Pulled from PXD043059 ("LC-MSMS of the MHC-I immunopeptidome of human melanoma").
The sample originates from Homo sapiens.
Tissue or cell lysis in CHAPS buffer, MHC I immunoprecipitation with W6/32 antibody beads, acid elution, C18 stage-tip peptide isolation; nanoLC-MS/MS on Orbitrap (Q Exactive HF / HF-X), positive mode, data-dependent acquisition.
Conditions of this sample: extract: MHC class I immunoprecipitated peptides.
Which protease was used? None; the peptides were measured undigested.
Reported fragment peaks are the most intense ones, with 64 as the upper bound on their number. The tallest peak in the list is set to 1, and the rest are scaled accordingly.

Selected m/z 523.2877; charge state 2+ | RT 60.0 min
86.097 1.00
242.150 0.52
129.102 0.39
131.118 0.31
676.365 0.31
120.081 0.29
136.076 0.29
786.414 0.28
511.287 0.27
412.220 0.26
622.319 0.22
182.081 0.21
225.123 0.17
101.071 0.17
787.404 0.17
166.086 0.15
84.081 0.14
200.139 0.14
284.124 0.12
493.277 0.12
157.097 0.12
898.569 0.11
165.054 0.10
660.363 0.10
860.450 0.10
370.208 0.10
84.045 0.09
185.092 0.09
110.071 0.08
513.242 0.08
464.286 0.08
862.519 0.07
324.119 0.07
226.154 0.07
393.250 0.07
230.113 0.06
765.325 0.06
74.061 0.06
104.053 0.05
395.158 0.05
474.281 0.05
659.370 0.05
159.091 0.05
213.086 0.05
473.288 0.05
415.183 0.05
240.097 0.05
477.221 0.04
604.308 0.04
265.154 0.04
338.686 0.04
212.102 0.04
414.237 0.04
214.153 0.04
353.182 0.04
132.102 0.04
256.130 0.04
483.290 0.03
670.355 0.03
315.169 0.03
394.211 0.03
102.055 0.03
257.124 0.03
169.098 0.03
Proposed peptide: LQQPDAKVF, secure, 99%
Mods: none | Theoretical neutral mass: 1044.5604 Da | Mass error: +0.4 ppm | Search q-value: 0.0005 | Taxon: Homo sapiens | Neutral mass: 1044.561 Da | Order taken from the database: L1-Q2, P4-D5
Peak assignments:
Q-NH3 immonium: 84.045
K-NH3 immonium: 84.081
L/I immonium: 86.097
Q immonium: 101.071
F immonium: 120.081
y1: 166.086
PD-CO internal: 185.092
AK internal: 200.139
PD internal: 213.086
a2: 214.153
b2-NH3: 225.123
b2: 242.150
QQ internal: 257.124
y2: 265.154
PDA internal: 284.124
DAK internal: 315.169
y6^2: 338.686
b3-NH3: 353.182
b3: 370.208
y3: 393.250
PDAK internal: 412.220
DAKV internal: 414.237
y4: 464.286
PDAKV internal: 511.287
y6: 676.365
y7-H2O: 786.414
y7-NH3: 787.404